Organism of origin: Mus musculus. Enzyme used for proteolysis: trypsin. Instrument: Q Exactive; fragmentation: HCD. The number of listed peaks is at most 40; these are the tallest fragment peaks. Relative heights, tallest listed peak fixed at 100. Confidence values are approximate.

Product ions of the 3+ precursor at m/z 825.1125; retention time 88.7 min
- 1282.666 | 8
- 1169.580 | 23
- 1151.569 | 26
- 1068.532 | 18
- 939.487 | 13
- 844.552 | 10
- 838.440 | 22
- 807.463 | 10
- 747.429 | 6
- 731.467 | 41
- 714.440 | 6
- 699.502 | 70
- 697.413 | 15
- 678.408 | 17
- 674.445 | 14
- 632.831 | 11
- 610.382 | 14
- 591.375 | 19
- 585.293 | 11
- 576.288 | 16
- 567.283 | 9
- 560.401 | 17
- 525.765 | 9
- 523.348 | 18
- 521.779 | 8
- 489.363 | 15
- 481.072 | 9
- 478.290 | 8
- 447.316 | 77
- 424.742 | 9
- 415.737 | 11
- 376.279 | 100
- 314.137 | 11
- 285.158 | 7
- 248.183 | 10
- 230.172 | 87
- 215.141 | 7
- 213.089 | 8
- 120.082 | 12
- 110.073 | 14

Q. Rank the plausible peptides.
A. [+229.1629]-FTLSC[+57.0215]TETLMSELGNIAK[+229.1629] - 90%

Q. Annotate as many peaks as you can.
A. imm(F) = 120.08; int(TL) = 215.14; tag ion = 230.17; int(LGN) = 285.16; y(1) = 376.28; y(2) = 447.32; b(2) = 478.29; y(3) = 560.40; b(3) = 591.38; y(4) = 674.45; b(4) = 678.41; y(5)-NH3 = 714.44; y(5) = 731.47; b(5) = 838.44; y(6) = 844.55; b(6) = 939.49; b(7) = 1068.53; b(8)-H2O = 1151.57; b(8) = 1169.58; b(9) = 1282.67

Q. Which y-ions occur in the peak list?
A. y1, y2, y3, y4, y5 and y6.

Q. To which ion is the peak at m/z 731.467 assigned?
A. m/z 731.467: y(5), the last 5 residues (GNIAK), charge 1+.